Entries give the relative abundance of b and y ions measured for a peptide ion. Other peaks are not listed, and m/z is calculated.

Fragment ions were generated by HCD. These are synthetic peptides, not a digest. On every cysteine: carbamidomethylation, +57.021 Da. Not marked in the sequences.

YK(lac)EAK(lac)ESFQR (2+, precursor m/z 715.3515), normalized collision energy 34
• 175.119; 0.20 <y_1>
• 303.178; 0.04 <y_2>
• 364.187; 0.26 <b_2>
• 433.722; 0.01 <y_6++>
• 450.246; 0.05 <y_3>
• 469.241; 0.01 <y_7++>
• 493.229; 0.12 <b_3>
• 537.278; 0.20 <y_4>
• 564.266; 0.02 <b_4>
• 633.820; 0.03 <y_9++>
• 666.321; 0.25 <y_5>
• 866.437; 0.23 <y_6>
• 937.474; 0.55 <y_7>
• 1066.516; 1.00 <y_8>
• 1266.632; 0.15 <y_9>

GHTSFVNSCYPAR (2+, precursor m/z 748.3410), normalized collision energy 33
• 175.119; 0.08 <y_1>
• 195.088; 1.00 <b_2>
• 246.156; 0.01 <y_2>
• 296.135; 0.29 <b_3>
• 343.209; 0.14 <y_3>
• 383.167; 0.05 <b_4>
• 506.272; 0.05 <y_4>
• 530.236; 0.04 <b_5>
• 629.304; 0.03 <b_6>
• 666.303; 0.05 <y_5>
• 719.830; 0.02 <y_12++>
• 743.347; 0.01 <b_7>
• 753.335; 0.13 <y_6>
• 830.379; 0.01 <b_8>
• 867.378; 0.37 <y_7>
• 966.446; 0.34 <y_8>
• 990.410; 0.01 <b_9>
• 1113.515; 0.30 <y_9>
• 1153.473; 0.01 <b_10>
• 1200.547; 0.72 <y_10>
• 1301.594; 0.79 <y_11>

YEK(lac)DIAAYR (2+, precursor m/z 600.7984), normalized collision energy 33
• 175.119; 0.13 <y_1>
• 293.113; 0.17 <b_2>
• 338.182; 0.11 <y_2>
• 409.219; 0.21 <y_3>
• 454.745; 0.09 <y_7++>
• 480.257; 0.53 <y_4>
• 493.229; 0.12 <b_3>
• 519.267; 0.01 <y_8++>
• 593.341; 0.53 <y_5>
• 608.256; 0.06 <b_4>
• 708.367; 0.88 <y_6>
• 721.340; 0.01 <b_5>
• 908.484; 1.00 <y_7>
• 1037.526; 0.26 <y_8>